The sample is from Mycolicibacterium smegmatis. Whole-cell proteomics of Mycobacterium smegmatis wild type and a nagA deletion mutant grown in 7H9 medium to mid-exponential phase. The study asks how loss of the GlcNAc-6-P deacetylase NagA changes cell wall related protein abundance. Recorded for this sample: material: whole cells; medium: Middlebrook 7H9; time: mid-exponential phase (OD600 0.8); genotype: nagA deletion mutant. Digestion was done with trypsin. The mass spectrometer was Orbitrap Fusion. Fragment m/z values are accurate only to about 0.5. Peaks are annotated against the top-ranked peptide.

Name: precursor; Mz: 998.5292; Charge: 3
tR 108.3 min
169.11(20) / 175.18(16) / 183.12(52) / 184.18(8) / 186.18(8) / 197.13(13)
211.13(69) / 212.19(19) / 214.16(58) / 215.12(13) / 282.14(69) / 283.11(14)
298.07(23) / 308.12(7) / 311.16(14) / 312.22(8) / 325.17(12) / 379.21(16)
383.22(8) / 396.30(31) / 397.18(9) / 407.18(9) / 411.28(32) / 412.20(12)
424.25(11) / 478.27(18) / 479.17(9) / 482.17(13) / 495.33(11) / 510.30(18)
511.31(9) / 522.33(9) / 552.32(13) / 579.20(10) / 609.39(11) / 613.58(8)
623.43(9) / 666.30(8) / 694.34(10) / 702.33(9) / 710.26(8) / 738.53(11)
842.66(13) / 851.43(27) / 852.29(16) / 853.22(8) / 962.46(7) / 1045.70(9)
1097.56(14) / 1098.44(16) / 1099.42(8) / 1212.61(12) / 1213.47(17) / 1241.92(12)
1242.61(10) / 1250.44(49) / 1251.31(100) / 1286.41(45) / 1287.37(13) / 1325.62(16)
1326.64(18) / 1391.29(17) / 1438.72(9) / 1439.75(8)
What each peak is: 175.18 = y1 +R, 522.33 = y4 +AFE, 609.39 = y5 +S, 851.43 = y8 +GNA, 1097.56 = y10 +VF, 1212.61 = y11 +D, 1325.62 = y12 +L, 1438.72 = y13 +I, 1250.44 = y23²⁺, 214.16 = b2 +VN, 311.16 = b3 +P, 424.25 = b4 +L, 495.33 = b5 +A, 197.13 = b2-NH3, 407.18 = b4-NH3, 478.27 = b5-NH3, 186.18 = a2, 396.30 = a4, 852.29 = y8+i
Best hit: VNPLAPAELVIDHSVILDVFGNASAFER
Confidence in the match: highly likely, 90%
Mods: none | Error: -0.0 ppm | Protein match: Aconitate hydratase A (acnA, A0QX20) | Location: 120-147 | Taxon: Mycolicibacterium smegmatis | Order not fixed by the main ion series: V1-N2, P6-V15, V19-F20, G21-A23, A25-E27